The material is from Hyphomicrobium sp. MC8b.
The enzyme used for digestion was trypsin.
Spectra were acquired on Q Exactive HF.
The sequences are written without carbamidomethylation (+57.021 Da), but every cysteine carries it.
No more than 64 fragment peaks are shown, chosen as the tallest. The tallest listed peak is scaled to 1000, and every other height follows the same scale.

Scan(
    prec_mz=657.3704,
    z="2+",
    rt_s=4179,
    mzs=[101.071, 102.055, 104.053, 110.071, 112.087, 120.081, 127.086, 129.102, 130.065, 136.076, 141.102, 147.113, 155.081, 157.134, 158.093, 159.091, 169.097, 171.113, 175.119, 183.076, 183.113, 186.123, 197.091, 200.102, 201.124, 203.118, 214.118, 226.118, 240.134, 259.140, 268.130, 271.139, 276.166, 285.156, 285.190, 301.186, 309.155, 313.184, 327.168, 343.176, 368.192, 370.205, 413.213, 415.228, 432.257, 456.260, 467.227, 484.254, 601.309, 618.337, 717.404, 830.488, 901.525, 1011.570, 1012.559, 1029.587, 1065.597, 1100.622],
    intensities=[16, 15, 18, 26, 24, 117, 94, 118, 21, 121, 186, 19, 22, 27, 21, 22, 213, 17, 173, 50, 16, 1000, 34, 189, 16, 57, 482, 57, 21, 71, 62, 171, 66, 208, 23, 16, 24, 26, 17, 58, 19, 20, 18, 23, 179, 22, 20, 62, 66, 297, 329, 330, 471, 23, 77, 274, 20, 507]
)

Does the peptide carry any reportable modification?
Negative.

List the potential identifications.
NVAQAVIWGVTR
Conf.: probable

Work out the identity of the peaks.
  175.119 y1
  276.166 y2
  432.257 y4
  618.337 y5
  830.488 y7
  901.525 y8
  1029.587 y9
  1100.622 y10
  214.118 b2
  285.156 b3
  413.213 b4
  484.254 b5
  158.093 y1-NH3
  259.140 y2-NH3
  415.228 y4-NH3
  601.309 y5-NH3
  1011.570 y9-H2O
  1012.559 y9-NH3
  197.091 b2-NH3
  268.130 b3-NH3
  467.227 b5-NH3
  186.123 a2
  171.113 VA internal
  183.113 VT-H2O internal
  200.102 AQ internal
  201.124 VT internal
  271.139 AQA internal
  343.176 WGV internal
  456.260 VIWG internal
  101.071 imm Q
  112.087 imm R-NH3
  159.091 imm W

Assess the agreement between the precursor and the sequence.
+0.8 ppm, based on a calculated m/z of 657.3699.

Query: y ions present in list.
y1, y2, y4, y5, y7, y8, y9 and y10.

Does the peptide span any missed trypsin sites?
The peptide contains none.